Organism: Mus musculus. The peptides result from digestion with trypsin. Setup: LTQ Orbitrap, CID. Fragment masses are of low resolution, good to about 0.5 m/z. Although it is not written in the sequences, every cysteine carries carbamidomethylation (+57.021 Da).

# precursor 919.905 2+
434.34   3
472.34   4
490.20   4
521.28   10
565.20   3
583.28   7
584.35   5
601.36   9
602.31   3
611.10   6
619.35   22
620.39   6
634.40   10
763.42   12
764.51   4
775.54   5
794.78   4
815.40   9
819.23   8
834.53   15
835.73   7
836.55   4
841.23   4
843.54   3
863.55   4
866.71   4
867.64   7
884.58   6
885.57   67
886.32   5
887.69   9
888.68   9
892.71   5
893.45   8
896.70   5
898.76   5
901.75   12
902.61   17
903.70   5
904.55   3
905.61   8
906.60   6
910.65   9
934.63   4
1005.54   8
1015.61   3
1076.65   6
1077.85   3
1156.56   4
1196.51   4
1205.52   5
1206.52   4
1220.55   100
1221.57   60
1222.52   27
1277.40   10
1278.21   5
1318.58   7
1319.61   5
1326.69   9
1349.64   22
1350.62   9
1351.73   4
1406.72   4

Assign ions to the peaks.
434.34 y4; 521.28 y5 +S; 634.40 y6 +L; 763.42 y7 +E; 834.53 y8 +A; 905.61 y9 +A; 1220.55 y12 +PM[+15.9949]A; 1349.64 y13 +E; 775.54 y15(2+) +SL; 819.23 y16(2+) +S; 490.20 b5; 619.35 b6 +E; 863.55 b8 +PM[+15.9949]; 1005.54 b10 +AA; 1076.65 b11 +A; 1205.52 b12 +E; 1318.58 b13 +L; 472.34 b5-18; 601.36 b6-18; 602.31 b6-18 iso1; 620.39 b6 iso1; 764.51 y7 iso1; 906.60 y9 iso1; 1077.85 b11 iso1; 1206.52 b12 iso1; 1221.57 y12 iso1; 1319.61 b13 iso1; 1350.62 y13 iso1

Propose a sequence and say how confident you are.
DSSSLEPM[+15.9949]AAAELSDSGR
How sure: 0.99

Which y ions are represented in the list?
y4, y5, y6, y7, y8, y9, y12, y13, y15 and y16.